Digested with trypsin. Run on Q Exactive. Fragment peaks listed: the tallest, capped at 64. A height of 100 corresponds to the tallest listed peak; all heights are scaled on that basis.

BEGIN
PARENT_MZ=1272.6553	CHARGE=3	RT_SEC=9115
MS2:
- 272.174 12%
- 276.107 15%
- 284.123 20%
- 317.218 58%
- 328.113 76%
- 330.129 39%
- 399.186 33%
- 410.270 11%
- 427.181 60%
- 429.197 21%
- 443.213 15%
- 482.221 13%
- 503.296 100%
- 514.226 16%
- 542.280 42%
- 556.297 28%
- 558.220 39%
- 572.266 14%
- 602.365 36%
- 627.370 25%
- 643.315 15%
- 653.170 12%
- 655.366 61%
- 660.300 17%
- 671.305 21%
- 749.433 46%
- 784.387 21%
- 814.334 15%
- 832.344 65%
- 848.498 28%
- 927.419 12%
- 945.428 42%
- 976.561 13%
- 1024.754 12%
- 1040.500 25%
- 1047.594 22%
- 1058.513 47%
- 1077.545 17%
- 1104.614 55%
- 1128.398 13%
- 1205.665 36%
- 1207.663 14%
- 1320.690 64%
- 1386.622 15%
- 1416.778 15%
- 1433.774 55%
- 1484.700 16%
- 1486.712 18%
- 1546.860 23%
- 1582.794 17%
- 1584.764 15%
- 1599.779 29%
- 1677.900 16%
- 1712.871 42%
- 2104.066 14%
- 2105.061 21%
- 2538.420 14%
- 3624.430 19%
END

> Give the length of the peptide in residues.
It has 35 residues.

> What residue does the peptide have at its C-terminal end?
K, that is, lysine.

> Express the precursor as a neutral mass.
3814.944 Da, which is the difference m/z − 1.00728 multiplied by 3.

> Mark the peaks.
y3 +IGK	317.218
y4 +W	503.296
y5 +V	602.365
y6 +F	749.433
y7 +V	848.498
y8 +Q	976.561
y9 +A	1047.594
y10 +G	1104.614
y11 +T	1205.665
y12 +D	1320.690
y13 +L	1433.774
y14 +I	1546.860
y15 +M	1677.900
y19	2104.066
b5	556.297
b6 +V	655.366
b14	1486.712
b15 +L	1599.779
b16 +L	1712.871
a6	627.370
PGE internal	284.123
PDD internal	328.113
AEE internal	330.129
PDDV internal	427.181
AEEV internal	429.197
IAEE internal	443.213
PDDVM internal	558.220
PGEFTQ internal	660.300
PDDVMI internal	671.305
y19 isotope	2105.061

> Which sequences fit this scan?
LIAEEVPGEFTQGDLLPDDVMILDTGAQVFVWIGK (near certain, 99%)

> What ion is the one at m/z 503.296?
For m/z 503.296, the assignment is y4: the last 4 residues (WIGK), charge 1+.

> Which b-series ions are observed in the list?
b5, b6, b14, b15 and b16.